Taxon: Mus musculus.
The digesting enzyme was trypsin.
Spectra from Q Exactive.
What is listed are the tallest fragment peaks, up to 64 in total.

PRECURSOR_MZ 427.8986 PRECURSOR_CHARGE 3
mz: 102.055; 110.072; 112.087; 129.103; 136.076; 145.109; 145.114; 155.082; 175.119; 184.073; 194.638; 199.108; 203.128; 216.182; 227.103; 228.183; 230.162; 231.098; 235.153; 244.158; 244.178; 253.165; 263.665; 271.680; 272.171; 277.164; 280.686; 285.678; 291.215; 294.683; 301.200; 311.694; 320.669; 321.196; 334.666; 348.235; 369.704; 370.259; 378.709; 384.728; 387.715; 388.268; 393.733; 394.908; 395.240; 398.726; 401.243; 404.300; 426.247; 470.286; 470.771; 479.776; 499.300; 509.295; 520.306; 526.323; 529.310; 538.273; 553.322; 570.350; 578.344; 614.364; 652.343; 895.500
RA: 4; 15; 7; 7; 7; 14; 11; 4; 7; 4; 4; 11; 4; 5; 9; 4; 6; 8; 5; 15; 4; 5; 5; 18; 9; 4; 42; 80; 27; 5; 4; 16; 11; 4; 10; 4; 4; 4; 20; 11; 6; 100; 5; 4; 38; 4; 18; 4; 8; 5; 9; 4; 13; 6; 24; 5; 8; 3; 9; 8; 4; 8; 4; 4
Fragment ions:
* 388.268 = y2
* 285.678 = b4-H3PO4++
* 395.240 = parent-H3PO4+++
* 291.215 = y1
* 244.158 = b3++
* 145.109 = whole tag
* 499.300 = y3-H2O
* 199.108 = int(PE-CO)
* 334.666 = b4++
* 470.771 = y7-H3PO4++
* 227.103 = int(PE)
* 614.364 = y4
* 570.350 = b4-H3PO4
* 112.087 = immonium R-NH3
* 470.286 = b3-NH3
* 235.153 = b3-H2O++
* 216.182 = a1
* 102.055 = immonium E
* 244.178 = b1
* 398.726 = b6-H3PO4++
* 370.259 = y2-H2O
* 194.638 = y2++
Ranking:
1) (itraq4)-VSRT(ph)PEPK(itraq4) (0.98)
Molecular formula: C47[13C]6H93N14[15N]2O18P | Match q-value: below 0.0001 | From protein: Serine/arginine repetitive matrix protein 1 (Srrm1, Q52KI8) | Position in protein: 742-749 | Species: Mus musculus | Observed mass: 1280.674 Da | Stretches of unproven order: S2-R3, P5-E6